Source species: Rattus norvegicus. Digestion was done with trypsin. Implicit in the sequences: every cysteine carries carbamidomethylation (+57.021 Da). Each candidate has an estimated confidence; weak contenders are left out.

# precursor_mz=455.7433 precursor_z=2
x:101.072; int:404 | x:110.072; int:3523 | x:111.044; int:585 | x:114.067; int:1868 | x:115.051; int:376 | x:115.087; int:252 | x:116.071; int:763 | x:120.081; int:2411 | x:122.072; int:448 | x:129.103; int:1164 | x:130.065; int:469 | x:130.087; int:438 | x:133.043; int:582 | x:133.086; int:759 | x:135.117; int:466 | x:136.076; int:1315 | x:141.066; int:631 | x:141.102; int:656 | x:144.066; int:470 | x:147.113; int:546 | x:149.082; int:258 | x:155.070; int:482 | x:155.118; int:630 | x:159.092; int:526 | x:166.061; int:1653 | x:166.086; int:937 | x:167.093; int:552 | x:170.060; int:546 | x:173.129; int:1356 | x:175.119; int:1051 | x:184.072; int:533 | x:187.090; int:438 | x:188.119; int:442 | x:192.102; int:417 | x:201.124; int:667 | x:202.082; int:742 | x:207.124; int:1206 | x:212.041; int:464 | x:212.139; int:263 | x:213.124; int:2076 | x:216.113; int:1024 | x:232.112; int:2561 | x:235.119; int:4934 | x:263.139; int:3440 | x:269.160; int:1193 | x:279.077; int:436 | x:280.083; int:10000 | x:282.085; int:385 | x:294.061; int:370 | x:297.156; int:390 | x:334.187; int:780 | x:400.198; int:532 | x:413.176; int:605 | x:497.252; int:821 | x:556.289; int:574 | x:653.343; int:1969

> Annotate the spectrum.
y1 +F: 166.086
y2 +P: 263.139
y3 +H: 400.198
y4 +P: 497.252
b2 +GG: 115.051
b3 +S: 202.082
b3-H2O: 184.072
b4-H2O: 297.156
int(VPH): 334.187
imm H: 110.072
imm F: 120.081

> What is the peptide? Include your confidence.
GGSLVPHPF (99%)

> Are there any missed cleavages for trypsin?
Count: 0.

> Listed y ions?
y1, y2, y3 and y4.

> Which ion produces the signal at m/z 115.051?
m/z 115.051, ion b2, the first 2 residues (GG), charge 1+.

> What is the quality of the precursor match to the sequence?
The calculated m/z equals 455.7427; accordingly, the error equals +1.3 ppm.